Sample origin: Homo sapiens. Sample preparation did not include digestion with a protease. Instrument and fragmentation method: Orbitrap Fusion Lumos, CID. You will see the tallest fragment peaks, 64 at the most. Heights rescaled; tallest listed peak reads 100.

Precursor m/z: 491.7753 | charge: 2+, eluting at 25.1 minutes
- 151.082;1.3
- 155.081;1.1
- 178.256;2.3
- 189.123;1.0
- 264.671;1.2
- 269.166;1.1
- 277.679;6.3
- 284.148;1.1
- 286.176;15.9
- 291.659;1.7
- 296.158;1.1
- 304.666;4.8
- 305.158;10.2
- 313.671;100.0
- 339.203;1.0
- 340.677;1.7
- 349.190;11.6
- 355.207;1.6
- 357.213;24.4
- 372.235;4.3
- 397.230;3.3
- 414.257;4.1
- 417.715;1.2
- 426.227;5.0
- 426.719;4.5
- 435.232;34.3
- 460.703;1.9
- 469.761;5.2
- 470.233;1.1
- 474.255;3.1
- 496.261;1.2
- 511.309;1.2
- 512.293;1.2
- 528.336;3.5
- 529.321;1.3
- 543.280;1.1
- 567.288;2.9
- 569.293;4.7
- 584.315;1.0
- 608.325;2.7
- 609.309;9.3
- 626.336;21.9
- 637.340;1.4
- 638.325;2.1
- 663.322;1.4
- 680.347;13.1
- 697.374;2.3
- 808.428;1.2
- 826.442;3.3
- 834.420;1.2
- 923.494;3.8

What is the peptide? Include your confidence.
RTRPDAPGL, very strong

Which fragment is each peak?
155.081 is int. PG; 189.123 is y2; 286.176 is y3; 304.666 is b5-H2O^2; 305.158 is b5-NH3^2; 313.671 is b5^2; 339.203 is y4-H2O; 340.677 is b6-NH3^2; 349.190 is b6^2; 355.207 is int. TRP; 357.213 is y4; 397.230 is b3-NH3; 414.257 is b3; 417.715 is b8-NH3^2; 426.227 is b8^2; 470.233 is int. TRPD; 511.309 is b4; 569.293 is y6; 608.325 is b5-H2O; 609.309 is b5-NH3; 626.336 is b5; 680.347 is b6-NH3; 697.374 is b6; 808.428 is y8-H2O; 826.442 is y8; 834.420 is b8-NH3

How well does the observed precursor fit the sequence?
The calculated m/z equals 491.7751; accordingly, the error equals +0.5 ppm.

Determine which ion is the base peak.
The peak at m/z 313.671 is b5^2: the first 5 residues (RTRPD), charge 2+.